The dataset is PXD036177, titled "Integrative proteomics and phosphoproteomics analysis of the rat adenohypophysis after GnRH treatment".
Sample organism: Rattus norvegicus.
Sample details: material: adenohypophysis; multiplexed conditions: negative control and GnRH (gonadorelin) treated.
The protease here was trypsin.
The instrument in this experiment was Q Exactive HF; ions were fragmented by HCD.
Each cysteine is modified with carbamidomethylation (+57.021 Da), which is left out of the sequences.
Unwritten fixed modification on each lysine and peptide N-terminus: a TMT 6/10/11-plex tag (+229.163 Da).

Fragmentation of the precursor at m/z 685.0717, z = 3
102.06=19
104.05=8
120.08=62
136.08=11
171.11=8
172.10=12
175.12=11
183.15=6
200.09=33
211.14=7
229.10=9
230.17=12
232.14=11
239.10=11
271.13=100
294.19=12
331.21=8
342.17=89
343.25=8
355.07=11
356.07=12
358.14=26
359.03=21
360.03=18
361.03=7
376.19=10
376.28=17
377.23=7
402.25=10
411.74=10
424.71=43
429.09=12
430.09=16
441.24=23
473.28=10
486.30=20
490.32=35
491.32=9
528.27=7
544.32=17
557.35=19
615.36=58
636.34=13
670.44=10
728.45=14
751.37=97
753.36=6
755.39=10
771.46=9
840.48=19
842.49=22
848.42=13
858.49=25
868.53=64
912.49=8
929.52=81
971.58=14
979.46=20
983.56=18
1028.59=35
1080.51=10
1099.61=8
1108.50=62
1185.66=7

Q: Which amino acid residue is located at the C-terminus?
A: It is arginine (R).

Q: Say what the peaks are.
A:
y1 +R: 175.12
y4 +PLT: 486.30
y5 +A: 557.35
y8 +PTL: 868.53
y9 +D: 983.56
b1 +L: 343.25
b2 +F: 490.32
b5 +PPS: 771.46
b6 +S: 858.49
b7 +L: 971.58
b9 +VD: 1185.66
y7-H2O++: 377.23
b6-H2O: 840.48
F immonium: 120.08
tag ion: 230.17

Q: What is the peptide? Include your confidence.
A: LFPPSSLVDPTLAPLTR (0.99)

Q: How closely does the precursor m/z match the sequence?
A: The theoretical value, m/z 685.0680, yields a relative error of +5.4 ppm.

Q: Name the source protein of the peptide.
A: Regulating synaptic membrane exocytosis protein 1 (Rims1, Q9JIR4), residues 1581 to 1597 (other genes whose proteins hold it: 1).

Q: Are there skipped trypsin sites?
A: None were missed.